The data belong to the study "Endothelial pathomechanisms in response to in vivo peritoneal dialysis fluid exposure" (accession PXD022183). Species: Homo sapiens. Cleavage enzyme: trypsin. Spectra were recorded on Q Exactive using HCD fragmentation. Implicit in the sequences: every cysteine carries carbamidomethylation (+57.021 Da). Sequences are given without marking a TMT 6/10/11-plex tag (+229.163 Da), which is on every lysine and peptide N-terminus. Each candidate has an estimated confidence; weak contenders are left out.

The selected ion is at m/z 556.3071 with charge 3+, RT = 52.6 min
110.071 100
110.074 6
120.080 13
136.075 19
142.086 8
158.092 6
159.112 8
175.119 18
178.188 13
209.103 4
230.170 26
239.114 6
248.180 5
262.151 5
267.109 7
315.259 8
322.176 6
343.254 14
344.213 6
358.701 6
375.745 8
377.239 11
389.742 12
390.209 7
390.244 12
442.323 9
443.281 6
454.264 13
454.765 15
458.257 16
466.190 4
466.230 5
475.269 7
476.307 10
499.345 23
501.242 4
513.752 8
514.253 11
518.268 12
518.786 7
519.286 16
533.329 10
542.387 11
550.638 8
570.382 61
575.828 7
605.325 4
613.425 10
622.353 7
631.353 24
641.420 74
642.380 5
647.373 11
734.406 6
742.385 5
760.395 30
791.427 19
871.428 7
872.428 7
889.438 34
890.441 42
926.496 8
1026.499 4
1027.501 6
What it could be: {"LVGAAHEELQQSR": "99%"}
Modifications: only the fixed ones
Elemental formula: C68[13C]4H120N21[15N]O23
Theoretical neutral mass: 1665.9001 Da
Protein: Prelamin-A/C (LMNA, P02545)
Position in protein: 284-296
Taxon: Homo sapiens
Observed mass: 1665.899 Da
What each peak is:
  175.119 y1
  262.151 y2
  390.209 y3
  518.268 y4
  631.353 y5
  760.395 y6
  889.438 y7
  1026.499 y8
  513.752 y8^2+
  343.254 b1
  442.323 b2
  499.345 b3
  570.382 b4
  641.420 b5
  389.742 b6^2+
  454.264 b7^2+
  518.786 b8^2+
  158.092 y1-17
  501.242 y4-17
  742.385 y6-18
  871.428 y7-18
  315.259 a1
  542.387 a4
  613.425 a5
  209.103 AH internal
  239.114 HE-28 internal
  267.109 HE internal
  110.071 immonium H
  230.170 tag ion
  454.765 b7^2+ iso1
  872.428 y7-18 iso1